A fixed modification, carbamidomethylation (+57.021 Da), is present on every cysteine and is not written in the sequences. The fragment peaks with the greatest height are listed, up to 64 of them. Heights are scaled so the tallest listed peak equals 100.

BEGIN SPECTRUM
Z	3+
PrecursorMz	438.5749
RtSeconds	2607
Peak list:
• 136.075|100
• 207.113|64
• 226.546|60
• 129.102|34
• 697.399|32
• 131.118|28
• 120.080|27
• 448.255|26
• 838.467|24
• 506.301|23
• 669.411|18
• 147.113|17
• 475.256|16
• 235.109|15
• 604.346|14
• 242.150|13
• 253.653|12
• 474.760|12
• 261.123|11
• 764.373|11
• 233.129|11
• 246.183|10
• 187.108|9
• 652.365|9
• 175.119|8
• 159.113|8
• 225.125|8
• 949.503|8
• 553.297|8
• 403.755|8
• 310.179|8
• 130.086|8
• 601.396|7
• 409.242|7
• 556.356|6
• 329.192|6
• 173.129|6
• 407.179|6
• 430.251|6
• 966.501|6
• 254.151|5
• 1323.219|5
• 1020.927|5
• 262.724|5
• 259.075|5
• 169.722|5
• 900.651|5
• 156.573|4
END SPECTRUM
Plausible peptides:
1. AYLQSVVDKYK	99%
PTMs: none
Molecular formula: C61H96N14O18
Calculated mass: 1312.7027 Da
Error: +0.1 ppm
Intensity explained: 43%
Cleavages seen: 6 of 10
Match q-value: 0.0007
Order taken from the database: A1-Y2, L3-Q4, S5-V6, D8-K9
Annotation: y1-H2O 129.102; y1-NH3 130.086; imm(Y) 136.075; y1 147.113; a2 207.113; b2 235.109; y2 310.179; y8-H2O++ 474.760; y8-NH3++ 475.256; y4 553.297; y5 652.365; y7 838.467; y8-NH3 949.503

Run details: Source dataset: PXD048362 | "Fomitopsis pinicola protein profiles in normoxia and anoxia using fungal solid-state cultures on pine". Taxonomy: Fomitopsis pinicola. Digestion enzyme: trypsin. Measured on Orbitrap Exploris 480.